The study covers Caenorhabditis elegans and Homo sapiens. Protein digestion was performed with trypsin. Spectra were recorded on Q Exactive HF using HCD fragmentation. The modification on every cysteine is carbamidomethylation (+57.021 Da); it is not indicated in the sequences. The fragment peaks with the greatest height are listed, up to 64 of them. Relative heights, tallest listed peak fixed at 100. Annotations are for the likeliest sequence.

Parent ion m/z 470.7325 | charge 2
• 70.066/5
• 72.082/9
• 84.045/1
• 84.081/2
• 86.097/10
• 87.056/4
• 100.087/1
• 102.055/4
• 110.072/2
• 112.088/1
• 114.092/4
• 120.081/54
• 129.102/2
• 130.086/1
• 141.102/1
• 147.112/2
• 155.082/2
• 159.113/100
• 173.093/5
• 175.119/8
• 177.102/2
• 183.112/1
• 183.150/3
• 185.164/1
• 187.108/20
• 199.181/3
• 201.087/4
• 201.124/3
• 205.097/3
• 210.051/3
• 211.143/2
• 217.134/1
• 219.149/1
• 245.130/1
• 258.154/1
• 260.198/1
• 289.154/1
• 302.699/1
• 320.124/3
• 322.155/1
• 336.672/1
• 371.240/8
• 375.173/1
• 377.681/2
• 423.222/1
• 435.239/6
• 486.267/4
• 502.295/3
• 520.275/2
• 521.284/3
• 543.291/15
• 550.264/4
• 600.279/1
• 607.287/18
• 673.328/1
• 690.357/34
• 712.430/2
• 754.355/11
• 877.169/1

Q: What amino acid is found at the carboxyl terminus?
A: Arginine (R)

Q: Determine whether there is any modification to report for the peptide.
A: Yes, the peptide is modified: oxidation on M7.

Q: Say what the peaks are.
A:
y1: 175.119
y2: 322.155
y3: 435.239
y4: 550.264
y5: 607.287
y6: 754.355
y6(2+): 377.681
b2: 187.108
y2-64: 258.154
y3-64: 371.240
y4-64: 486.267
y5-64: 543.291
y6-64: 690.357
a2: 159.113
internal FG-28: 177.102
internal FG: 205.097
internal FGD: 320.124
immonium V: 72.082
immonium L/I: 86.097
immonium R-17: 112.088
immonium F: 120.081

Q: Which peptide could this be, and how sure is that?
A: SVFGDLM[+15.9949]R, probability 99%

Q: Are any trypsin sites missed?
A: The peptide contains none.

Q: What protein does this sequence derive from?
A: Heat shock protein Hsp-16.1/Hsp-16.11 (hsp-16.1, P34696, Caenorhabditis elegans), residues 13 to 20; the same sequence is also encoded elsewhere (other genes: 2).

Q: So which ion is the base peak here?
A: m/z: 159.113 | Ion: a2 | Description: the first 2 residues (SV), charge 1+, minus CO